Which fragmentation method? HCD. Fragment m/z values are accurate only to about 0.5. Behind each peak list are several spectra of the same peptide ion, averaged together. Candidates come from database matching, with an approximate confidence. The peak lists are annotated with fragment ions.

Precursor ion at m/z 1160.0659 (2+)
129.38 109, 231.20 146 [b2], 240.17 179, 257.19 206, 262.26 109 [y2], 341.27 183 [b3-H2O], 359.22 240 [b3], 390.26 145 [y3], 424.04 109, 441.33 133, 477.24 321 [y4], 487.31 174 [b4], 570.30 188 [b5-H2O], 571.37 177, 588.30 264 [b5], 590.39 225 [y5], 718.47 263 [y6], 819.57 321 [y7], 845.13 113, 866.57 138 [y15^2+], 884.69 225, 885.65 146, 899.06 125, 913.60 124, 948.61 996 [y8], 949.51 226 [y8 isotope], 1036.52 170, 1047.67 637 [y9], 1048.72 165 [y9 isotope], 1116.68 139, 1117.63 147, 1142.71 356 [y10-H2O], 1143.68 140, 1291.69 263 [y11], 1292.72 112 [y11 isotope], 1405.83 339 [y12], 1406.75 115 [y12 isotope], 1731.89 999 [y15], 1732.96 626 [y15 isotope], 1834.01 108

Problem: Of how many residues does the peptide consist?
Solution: Number of residues: 20.

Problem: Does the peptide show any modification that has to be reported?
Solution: Nope.

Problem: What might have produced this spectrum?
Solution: TEQQTPTQNMLVETQLSQSR (99%)

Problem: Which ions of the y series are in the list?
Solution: y2, y3, y4, y5, y6, y7, y8, y9, y11, y12 and y15.